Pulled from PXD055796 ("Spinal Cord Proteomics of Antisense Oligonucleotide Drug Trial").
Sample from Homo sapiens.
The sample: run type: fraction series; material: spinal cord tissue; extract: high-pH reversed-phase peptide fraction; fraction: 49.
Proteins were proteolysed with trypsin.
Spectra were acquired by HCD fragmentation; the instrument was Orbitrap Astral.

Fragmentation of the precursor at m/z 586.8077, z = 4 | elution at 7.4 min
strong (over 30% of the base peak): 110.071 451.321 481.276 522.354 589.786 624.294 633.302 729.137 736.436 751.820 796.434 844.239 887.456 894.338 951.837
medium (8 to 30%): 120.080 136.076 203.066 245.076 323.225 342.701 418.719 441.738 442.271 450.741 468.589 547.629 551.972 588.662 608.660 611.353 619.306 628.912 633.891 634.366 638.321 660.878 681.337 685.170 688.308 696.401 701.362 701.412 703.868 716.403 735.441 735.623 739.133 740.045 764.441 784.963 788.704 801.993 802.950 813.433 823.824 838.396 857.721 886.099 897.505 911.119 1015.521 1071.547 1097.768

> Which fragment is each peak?
451.321 is y1 | 522.354 is y2 | 442.271 is b1 | 342.701 is b3++ | 813.433 is b4 | 450.741 is b5++ | 589.786 is b7++ | 633.302 is b8++ | 441.738 is b5-H2O++ | 624.294 is b8-H2O++ | 110.071 is H immonium | 136.076 is Y immonium

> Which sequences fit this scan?
#1 (tmtpro)-HLEESYDSLSDELAK(tmtpro) (firm, 99%)

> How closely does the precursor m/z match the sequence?
Calc. m/z 586.8096, error -3.2 ppm.